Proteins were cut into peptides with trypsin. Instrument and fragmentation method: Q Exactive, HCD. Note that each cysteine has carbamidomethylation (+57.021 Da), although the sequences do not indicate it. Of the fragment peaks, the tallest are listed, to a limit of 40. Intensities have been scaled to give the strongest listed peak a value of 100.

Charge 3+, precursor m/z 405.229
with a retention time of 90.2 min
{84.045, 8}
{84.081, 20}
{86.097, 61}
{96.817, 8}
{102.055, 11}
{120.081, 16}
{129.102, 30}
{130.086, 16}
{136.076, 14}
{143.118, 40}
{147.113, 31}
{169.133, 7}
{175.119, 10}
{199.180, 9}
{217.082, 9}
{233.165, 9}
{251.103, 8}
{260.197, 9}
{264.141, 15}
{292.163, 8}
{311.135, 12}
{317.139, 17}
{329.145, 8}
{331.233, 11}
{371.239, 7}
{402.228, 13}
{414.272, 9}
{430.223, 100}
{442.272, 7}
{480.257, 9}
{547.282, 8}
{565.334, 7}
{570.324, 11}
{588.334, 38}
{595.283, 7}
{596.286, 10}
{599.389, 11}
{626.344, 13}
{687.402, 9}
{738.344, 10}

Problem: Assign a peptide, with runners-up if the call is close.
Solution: CRIPVEQALK (confidence 0.99)

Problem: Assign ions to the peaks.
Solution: 147.113 -> y1 +K | 260.197 -> y2 +L | 331.233 -> y3 +A | 588.334 -> y5 +EQ | 687.402 -> y6 +V | 317.139 -> b2 +CR | 430.223 -> b3 +I | 264.141 -> b4++ +P | 626.344 -> b5 +V | 129.102 -> y1-H2O | 130.086 -> y1-NH3 | 570.324 -> y5-H2O | 402.228 -> a3 | 311.135 -> int. EQA-H2O | 329.145 -> int. EQA | 84.045 -> imm E-H2O | 84.081 -> imm K-NH3 | 86.097 -> imm L/I | 102.055 -> imm E

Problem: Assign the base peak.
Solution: The ion observed at m/z 430.223 is b3. It represents the first 3 residues (CRI), charge 1+.